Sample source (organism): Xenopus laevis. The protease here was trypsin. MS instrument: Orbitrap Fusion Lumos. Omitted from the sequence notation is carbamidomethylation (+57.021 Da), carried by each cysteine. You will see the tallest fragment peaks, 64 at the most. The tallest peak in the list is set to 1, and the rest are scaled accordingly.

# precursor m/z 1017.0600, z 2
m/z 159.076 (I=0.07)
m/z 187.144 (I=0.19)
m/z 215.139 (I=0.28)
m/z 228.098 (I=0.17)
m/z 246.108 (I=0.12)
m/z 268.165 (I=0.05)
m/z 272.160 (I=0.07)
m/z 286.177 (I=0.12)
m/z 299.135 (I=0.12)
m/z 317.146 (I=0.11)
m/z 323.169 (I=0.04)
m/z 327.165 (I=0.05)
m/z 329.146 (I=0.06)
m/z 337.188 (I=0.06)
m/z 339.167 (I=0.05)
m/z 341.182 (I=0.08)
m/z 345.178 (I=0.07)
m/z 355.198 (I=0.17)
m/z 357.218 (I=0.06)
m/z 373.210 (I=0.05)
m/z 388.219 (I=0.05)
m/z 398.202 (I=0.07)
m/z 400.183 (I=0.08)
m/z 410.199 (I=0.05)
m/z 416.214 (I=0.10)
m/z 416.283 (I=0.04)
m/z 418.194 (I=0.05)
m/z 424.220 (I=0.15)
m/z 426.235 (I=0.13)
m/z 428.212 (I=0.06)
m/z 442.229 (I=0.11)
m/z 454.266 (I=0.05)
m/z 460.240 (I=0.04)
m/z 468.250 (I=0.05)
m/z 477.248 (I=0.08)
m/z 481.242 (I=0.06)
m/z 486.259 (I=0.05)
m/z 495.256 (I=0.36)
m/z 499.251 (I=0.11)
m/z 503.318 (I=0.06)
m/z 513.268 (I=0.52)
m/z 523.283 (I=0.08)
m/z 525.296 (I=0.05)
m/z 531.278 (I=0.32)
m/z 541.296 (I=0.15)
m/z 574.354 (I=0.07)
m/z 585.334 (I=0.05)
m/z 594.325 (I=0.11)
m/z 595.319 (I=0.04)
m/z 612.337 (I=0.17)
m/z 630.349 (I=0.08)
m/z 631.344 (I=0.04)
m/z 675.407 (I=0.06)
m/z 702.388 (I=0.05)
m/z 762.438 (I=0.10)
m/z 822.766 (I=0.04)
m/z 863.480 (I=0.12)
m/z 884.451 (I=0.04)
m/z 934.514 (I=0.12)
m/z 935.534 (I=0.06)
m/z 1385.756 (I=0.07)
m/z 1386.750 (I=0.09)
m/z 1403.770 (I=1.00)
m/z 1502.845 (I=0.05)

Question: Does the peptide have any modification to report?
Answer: No modification to report.

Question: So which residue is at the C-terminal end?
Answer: That is lysine (K).

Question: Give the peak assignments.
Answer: y4 (416.28), y5 +S (503.32), y6 +A (574.35), y7 +T (675.41), y8 +S (762.44), y9 +T (863.48), y10 +A (934.51), y15 (1403.77), y15++ (702.39), y16 +V (1502.85), b2 +TL (215.14), b3 +A (286.18), b4 +S (373.21), b5 +S (460.24), b6 +A (531.28), b7 +V (630.35), y13-H2O++ (594.33), y15-H2O (1385.76), y15-NH3 (1386.75), b3-H2O (268.17), b4-H2O (355.20), b5-H2O (442.23), b6-H2O (513.27), b7-H2O (612.34), a2 (187.14), AS internal (159.08), ASS-H2O internal (228.10), ASS internal (246.11), LAS internal (272.16), ASSA internal (317.15), SSAV internal (345.18), PTGTLA internal (541.30)

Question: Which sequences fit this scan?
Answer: TLASSAVPTGTLATSTASLGVK 99%

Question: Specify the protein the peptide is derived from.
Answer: Nuclear pore glycoprotein p62 (nup62.L, A0A8J1LET0), residues 314 to 335 (shared; other genes: 1).